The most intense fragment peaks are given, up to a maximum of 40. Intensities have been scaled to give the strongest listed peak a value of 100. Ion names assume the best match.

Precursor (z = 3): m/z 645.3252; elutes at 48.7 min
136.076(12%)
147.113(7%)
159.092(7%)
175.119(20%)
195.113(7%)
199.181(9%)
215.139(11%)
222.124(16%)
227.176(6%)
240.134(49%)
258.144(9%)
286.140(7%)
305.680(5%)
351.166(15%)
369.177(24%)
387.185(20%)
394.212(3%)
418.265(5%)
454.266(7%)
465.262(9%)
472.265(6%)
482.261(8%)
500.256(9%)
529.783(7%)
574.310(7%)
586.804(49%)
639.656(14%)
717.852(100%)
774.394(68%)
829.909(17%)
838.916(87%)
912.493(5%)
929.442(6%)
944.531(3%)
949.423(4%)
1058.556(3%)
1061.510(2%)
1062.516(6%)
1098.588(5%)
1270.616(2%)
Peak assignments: 175.119 (y1); 574.310 (y4); 465.262 (y7++); 1058.556 (y8); 529.783 (y8++); 586.804 (y9++); 717.852 (y11++); 774.394 (y12++); 838.916 (y13++); 258.144 (b2); 387.185 (b3); 912.493 (y7-NH3); 829.909 (y13-H2O++); 240.134 (b2-H2O); 369.177 (b3-H2O); 482.261 (b4-H2O); 639.656 (p-NH3+++); 199.181 (LL-CO internal); 227.176 (LL internal)
Peptide matches:
1) EKEIFDNELLEERNR (prob. 99%)
Elemental formula: C82H132N24O30; Calculated mass: 1932.9541 Da; Precursor mass error: -0.2 ppm; Share of listed intensity explained: 78%; Bonds covered: 8 of 14; Source protein: PWWP domain-containing DNA repair factor 3A (Pwwp3a, Q6DID5); Protein positions: 665-679; Species: Mus musculus; Measured neutral mass: 1932.954 Da; Residues the ladder does not order: E1-K2, F5-D6, L9-E11, E12-N14

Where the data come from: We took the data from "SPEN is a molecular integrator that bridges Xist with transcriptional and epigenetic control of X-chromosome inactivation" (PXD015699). The sample derives from Mus musculus. Conditions of this sample: material: nuclear extract; extract: GFP-trap immunoprecipitate. The digest was prepared with trypsin. Acquisition: HCD on Q Exactive HF-X.